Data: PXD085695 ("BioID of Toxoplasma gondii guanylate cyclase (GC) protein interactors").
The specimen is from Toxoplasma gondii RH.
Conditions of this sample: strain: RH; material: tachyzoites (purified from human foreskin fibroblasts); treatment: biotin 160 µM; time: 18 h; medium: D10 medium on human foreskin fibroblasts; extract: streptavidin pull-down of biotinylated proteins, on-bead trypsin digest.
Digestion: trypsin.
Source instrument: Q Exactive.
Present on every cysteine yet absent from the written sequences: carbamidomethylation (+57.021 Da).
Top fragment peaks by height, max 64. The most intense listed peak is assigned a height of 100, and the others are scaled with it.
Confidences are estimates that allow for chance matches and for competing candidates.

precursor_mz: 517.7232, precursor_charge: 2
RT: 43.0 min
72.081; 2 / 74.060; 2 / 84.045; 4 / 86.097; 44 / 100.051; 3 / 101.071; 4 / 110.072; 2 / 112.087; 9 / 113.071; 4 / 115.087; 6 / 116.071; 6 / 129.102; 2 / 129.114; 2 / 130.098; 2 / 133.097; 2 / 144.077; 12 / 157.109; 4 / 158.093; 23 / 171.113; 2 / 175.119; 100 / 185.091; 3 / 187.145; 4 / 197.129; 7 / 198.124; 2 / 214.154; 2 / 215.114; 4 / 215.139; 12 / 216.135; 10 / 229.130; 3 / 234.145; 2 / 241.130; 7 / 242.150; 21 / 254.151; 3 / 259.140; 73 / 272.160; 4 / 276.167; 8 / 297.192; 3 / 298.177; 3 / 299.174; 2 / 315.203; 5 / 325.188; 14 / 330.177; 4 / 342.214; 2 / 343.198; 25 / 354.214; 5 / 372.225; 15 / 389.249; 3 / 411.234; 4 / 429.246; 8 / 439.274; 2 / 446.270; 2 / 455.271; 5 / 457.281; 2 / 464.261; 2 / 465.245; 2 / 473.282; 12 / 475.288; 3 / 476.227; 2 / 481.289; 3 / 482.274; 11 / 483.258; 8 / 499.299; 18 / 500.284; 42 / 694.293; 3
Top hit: DPQSMWDR
P(correct): 90%
PTMs: none | Calculated monoisotopic mass: 1033.4287 Da | Backbone bonds with an ion: 3 of 7 | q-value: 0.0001 | Organism: Toxoplasma gondii | Neutral mass: 1033.432 Da | Residues the ladder does not order: D1-Q3, S4-M5, W6-D7
Ions assigned: y1 (175.12), y3 (476.23), y5 (694.29), y1-H2O (157.11), y1-NH3 (158.09), a2 (185.09), immonium Q-NH3 (84.05), immonium Q (101.07), immonium R-NH3 (112.09), immonium R (129.11)